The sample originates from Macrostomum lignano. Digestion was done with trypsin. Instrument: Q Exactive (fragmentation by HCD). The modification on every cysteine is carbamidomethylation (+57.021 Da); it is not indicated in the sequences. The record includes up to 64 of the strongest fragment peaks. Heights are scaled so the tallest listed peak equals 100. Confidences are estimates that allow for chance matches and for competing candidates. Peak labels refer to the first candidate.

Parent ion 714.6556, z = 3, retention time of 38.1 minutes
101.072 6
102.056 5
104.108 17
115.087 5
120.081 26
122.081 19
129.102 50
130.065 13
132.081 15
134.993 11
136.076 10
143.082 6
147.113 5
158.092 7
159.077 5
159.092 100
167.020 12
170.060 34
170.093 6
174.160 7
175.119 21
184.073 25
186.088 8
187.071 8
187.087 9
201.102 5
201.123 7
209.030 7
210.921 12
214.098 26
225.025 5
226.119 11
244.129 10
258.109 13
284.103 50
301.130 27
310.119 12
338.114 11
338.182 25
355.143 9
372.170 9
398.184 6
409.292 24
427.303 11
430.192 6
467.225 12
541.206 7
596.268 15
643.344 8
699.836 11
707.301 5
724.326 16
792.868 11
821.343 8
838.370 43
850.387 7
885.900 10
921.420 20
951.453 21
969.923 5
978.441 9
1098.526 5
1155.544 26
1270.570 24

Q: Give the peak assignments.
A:
175.119 y1+
338.182 y2+
467.225 y3+
596.268 y4+
724.326 y5+
838.370 y6+
951.453 y7+
1098.526 y8+
1155.544 y9+
1270.570 y10+
699.836 y11++
792.868 y13++
850.387 y14++
885.900 y15++
921.420 y16++
978.441 y17++
301.130 b2+
372.170 b3+
158.092 y1-NH3+
707.301 y5-NH3+
821.343 y6-NH3+
969.923 y17-NH3++
284.103 b2-NH3+
355.143 b3-NH3+
541.206 b5-NH3+
115.087 int(AA-CO)
143.082 int(AA)
159.077 int(AD-CO)
186.088 int(NA)
187.071 int(AD)
244.129 int(DK)
258.109 int(QE)
430.192 int(DADK)
101.072 imm(Q)
102.056 imm(E)
120.081 imm(F)
136.076 imm(Y)
159.092 imm(W)

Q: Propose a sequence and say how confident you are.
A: WNAADADKDGFINQEEYR - 99%

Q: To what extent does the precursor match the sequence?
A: Theoretical m/z = 714.6556, thus error = 0.0 ppm.

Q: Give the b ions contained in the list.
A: b2 and b3.

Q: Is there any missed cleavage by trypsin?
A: Yes: after K8 (1 in all).